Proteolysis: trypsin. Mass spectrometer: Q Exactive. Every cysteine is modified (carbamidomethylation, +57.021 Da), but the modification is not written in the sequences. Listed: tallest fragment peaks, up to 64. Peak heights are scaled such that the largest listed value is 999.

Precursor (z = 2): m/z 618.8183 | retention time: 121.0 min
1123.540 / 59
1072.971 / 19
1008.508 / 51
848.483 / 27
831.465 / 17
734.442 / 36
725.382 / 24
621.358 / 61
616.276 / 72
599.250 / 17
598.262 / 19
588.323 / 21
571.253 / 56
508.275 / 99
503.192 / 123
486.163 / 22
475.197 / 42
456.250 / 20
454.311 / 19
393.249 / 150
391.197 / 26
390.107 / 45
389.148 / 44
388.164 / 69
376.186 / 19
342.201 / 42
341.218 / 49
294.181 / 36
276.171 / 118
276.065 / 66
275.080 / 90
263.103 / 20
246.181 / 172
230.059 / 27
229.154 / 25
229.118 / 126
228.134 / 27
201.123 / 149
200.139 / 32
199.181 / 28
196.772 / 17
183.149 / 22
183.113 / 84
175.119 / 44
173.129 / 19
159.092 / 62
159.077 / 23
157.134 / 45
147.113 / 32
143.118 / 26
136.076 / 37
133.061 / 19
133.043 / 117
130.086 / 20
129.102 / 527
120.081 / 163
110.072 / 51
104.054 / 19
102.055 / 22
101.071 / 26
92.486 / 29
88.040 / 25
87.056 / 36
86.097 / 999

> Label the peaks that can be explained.
86.10,imm(L/I)
87.06,imm(N)
88.04,imm(D)
120.08,imm(F)
133.04,imm(C(cam))
200.14,internal-NL-CO
201.12,a2
228.13,internal-NL
229.12,b2
229.15,y2-NH3
246.18,y2
263.10,internal-DF
275.08,internal-CN
276.07,internal-DC
276.17,internal-FK
341.22,internal-NLL
342.20,internal-LLD
376.19,internal-LDF
388.16,internal-CNL
389.15,b3
390.11,internal-DCN
391.20,internal-DFK
393.25,y3
475.20,a4
486.16,b4-NH3
503.19,b4
508.28,y4
598.26,b5-H2O
599.25,b5-NH3
616.28,b5
621.36,y5
734.44,y6
831.47,y7-NH3
848.48,y7
1008.51,y8
1123.54,y9

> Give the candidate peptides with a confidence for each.
1. IDCNLLDFKV (firm)

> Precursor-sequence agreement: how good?
The m/z calculates to 618.8183, so the error is 0.0 ppm.

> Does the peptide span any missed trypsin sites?
Yes, 1: after K9.

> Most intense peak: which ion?
That peak, m/z 86.097, is imm(L/I): the immonium ion of leucine or isoleucine.

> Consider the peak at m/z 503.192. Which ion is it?
The peak at m/z 503.192 is assigned to b4, which represents the first 4 residues (IDCN), charge 1+.